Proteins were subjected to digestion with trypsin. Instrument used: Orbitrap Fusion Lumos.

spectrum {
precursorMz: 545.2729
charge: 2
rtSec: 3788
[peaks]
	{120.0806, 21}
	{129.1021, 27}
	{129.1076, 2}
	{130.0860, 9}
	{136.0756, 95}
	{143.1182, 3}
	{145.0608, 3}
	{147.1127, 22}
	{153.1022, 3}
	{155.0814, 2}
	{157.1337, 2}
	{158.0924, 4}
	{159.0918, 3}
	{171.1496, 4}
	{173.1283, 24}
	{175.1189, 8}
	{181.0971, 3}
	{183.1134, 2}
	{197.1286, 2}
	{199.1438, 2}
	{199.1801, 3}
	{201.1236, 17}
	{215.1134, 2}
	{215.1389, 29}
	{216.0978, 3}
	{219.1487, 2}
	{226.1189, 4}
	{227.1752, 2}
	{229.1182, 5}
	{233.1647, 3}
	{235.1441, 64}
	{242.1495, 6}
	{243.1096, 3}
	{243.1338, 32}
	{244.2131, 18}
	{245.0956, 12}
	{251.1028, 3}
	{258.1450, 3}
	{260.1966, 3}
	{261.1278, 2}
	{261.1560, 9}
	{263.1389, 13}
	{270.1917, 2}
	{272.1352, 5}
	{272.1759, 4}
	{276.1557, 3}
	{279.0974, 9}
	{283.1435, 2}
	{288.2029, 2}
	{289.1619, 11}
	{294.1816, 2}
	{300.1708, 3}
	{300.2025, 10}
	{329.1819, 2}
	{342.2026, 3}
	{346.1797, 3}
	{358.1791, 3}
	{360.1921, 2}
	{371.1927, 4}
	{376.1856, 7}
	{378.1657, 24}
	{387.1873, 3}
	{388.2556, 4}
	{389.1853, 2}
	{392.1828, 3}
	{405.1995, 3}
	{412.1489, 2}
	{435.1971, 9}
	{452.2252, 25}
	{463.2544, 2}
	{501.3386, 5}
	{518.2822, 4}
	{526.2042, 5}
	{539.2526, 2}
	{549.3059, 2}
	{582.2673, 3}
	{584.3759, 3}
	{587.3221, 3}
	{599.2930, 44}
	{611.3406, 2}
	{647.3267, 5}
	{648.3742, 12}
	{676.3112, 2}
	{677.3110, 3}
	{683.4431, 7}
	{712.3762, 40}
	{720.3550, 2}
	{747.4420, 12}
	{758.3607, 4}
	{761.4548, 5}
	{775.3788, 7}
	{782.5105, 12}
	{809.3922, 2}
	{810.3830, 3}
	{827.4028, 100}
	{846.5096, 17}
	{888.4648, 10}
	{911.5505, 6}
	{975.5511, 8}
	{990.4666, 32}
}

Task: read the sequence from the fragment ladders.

The 2+ precursor at m/z 545.2729 corresponds to a neutral mass of 1088.531 Da.

Beginning at water plus a proton (19.018), read the y ions from the C-terminus:
y1 175.1189: +156.1011 = R
y ion 289.1619: +114.0430 = perhaps N, or G + G
y ion 452.2252: +163.0633 = Y
y ion 599.2930: +147.0678 = F
y ion 712.3762: +113.0832 = L/I
y ion 827.4028: +115.0266 = D
y ion 990.4666: +163.0638 = Y
The whole peptide (MH+) lies 99.07 above the last y ion, matching V

Start at 1.007 (a proton) and follow the b series from the N-terminus:
b2 263.1389: +262.1316 = possibly V + Y (order not shown)
b3 378.1657: +115.0268 = D

These steps get as far as VYDLFY[gap 114.0430]R, leaving the gaps open. Mass does not tell L from I, so L stands for either.

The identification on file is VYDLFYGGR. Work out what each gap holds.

114.0430 Da is GG, whose residues add up to 114.043.
The whole peptide comes to 1088.529 Da, against 1088.531 measured.

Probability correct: 99%
Interpreted peaks: y(7) at 827.40 | Imm-Y at 136.08 | a(2) at 235.14 | y(5) at 599.29 | y(6) at 712.38 | y(8) at 990.47 | y(4) at 452.23 | b(3) at 378.17 | Imm-F at 120.08 | internal-DL-CO at 201.12 | b(2) at 263.14 | y(3) at 289.16 | internal-YD at 279.10 | y(4)-NH3 at 435.20 | y(1) at 175.12 | internal-DLF at 376.19 | internal-DL at 229.12 | y(3)-NH3 at 272.14 | y(1)-NH3 at 158.09 | internal-YDL at 392.18 | y(5)-NH3 at 582.27 | y(7)-H2O++ at 405.20 | y(7)-NH3 at 810.38 | internal-YD-CO at 251.10 | y(2)-NH3 at 215.11 | y(7)-H2O at 809.39 | internal-YDLF at 539.25
Looks chimeric with: IEVVM(ox)LQLK (2+), giving y(1) at 147.11 | b(2) at 243.13 | y(2) at 260.20 | b(3) at 342.20 | y(3) at 388.26 | y(4) at 501.34 | y(5) at 648.37 | y(6) at 747.44 | y(7) at 846.51 | y(8) at 975.55